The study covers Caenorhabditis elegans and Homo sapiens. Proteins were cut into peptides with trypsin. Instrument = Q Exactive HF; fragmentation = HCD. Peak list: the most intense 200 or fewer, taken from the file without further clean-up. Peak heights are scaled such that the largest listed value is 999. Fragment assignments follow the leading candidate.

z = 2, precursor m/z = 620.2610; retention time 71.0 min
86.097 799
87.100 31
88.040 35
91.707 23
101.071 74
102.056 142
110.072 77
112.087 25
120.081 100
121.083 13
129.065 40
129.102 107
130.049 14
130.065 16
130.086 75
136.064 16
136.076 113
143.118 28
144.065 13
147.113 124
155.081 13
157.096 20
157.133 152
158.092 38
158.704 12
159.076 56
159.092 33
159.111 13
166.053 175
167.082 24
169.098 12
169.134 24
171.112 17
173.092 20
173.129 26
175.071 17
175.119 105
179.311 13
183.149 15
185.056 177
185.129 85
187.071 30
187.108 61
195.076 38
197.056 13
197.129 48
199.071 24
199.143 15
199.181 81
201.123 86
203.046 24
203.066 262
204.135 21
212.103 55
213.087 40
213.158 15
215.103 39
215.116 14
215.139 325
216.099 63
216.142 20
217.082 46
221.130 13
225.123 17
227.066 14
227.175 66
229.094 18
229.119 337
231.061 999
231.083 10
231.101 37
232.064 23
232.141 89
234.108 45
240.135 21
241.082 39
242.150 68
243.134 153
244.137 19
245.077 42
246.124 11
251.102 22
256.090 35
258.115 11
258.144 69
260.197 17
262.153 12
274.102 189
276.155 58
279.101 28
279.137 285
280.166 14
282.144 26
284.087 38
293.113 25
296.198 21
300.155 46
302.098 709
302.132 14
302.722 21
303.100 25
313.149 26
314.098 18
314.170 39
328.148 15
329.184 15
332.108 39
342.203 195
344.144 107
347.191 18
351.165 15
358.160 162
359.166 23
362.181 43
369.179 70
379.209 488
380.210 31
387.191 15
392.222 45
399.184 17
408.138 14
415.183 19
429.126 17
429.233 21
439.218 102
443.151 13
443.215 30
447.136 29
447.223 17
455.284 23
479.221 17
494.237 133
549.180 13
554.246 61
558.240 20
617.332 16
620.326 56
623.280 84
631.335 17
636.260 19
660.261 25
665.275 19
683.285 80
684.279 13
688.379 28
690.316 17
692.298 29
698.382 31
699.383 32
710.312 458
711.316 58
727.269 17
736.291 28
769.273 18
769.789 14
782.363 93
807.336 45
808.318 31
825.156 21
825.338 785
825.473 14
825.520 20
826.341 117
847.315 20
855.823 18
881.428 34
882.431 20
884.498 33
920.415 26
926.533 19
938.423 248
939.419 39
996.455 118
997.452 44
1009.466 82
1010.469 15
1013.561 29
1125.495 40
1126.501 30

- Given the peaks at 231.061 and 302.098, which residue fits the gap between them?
  Delta = 71.037; match: alanine (A) (residue mass 71.037).

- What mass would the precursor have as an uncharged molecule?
  It comes to 1238.507 Da, via (m/z − 1.00728) × 2.

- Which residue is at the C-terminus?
  Residue: arginine (R).

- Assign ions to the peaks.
  175.119 (y1+), 232.141 (y2+), 379.209 (y3+), 494.237 (y4+), 623.280 (y5+), 710.312 (y6+), 825.338 (y7+), 938.423 (y8+), 1009.466 (y9+), 231.061 (b2+), 302.098 (b3+), 415.183 (b4+), 158.092 (y1-NH3+), 215.116 (y2-NH3+), 362.181 (y3-NH3+), 692.298 (y6-H2O+), 807.336 (y7-H2O+), 808.318 (y7-NH3+), 920.415 (y8-H2O+), 284.087 (b3-H2O+), 88.040 (a1+), 203.066 (a2+), 274.102 (a3+), 387.191 (a4+), 157.133 (int AL-CO), 159.076 (int DA-CO), 185.129 (int AL), 187.071 (int DA), 199.071 (int SE-H2O), 201.123 (int LD-CO), 217.082 (int SE), 227.066 (int ED-H2O), 229.119 (int LD), 245.077 (int ED), 300.155 (int DAL), 314.098 (int DSE-H2O), 332.108 (int DSE), 447.136 (int DSED), 86.097 (Imm-L/I), 102.056 (Imm-E), 112.087 (Imm-R-NH3), 120.081 (Imm-F), 87.100 (Imm-L/I M+1), 121.083 (Imm-F M+1), 232.064 (b2+ M+1), 303.100 (b3+ M+1), 380.210 (y3+ M+1), 711.316 (y6+ M+1), 826.341 (y7+ M+1), 939.419 (y8+ M+1), 1010.469 (y9+ M+1)

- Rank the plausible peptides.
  {"DDALDSEDFGR": 0.99}